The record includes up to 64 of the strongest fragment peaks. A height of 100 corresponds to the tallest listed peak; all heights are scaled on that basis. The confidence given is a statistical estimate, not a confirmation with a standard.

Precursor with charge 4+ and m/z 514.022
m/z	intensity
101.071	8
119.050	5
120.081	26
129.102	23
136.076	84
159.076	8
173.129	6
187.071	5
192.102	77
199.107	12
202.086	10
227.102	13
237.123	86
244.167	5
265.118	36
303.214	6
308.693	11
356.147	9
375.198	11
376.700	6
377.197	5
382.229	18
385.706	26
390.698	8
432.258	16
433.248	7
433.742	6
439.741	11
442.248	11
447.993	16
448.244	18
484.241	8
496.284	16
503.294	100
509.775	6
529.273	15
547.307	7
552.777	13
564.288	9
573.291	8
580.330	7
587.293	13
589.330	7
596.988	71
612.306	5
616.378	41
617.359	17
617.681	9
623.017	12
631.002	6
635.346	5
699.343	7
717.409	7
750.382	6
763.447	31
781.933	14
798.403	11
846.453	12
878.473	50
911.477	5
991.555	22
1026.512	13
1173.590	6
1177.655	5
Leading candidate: YTPEEKQSVLDFIAERK [very high]
Mods: none | Elemental formula: C92H145N23O30 | Calculated monoisotopic mass: 2052.0528 Da | Explained intensity: 68% | Backbone bonds with an ion: 12 of 16 | Protein: Transposase IS3/IS911 family protein (Amuc_0127, B2ULS7) | Observed mass: 2052.059 Da | Order not fixed by the main ion series: Y1-T2, K6-Q7, S8-V9, R16-K17
Interpreted peaks: 101.071 imm Q, 120.081 imm F, 129.102 y1-H2O, 136.076 imm Y, 199.107 int. TP, 227.102 int. PE, 237.123 a2, 265.118 b2, 303.214 y2, 308.693 y5^2, 356.147 int. PEE, 382.229 y6^2, 432.258 y3, 439.741 y7^2, 447.993 y15^4, 448.244 y15^4 isotope, 484.241 int. PEEK, 496.284 y8^2, 503.294 y4, 580.330 y10-H2O^2, 589.330 y10^2, 596.988 y15^3, 616.378 y5, 717.409 y12^2, 763.447 y6, 781.933 y13^2, 846.453 y14^2, 878.473 y7, 991.555 y8, 1177.655 y10

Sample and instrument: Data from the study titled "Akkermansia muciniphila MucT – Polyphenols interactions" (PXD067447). The specimen is from Akkermansia muciniphila ATCC BAA-835. Conditions of this sample: strain: MucT (ATCC BAA-835); material: cells; medium: basal medium; treatment: vehicle control; time: 21 h. Cleaved with trypsin. Mass spectrometer Orbitrap Exploris 480, fragmentation HCD.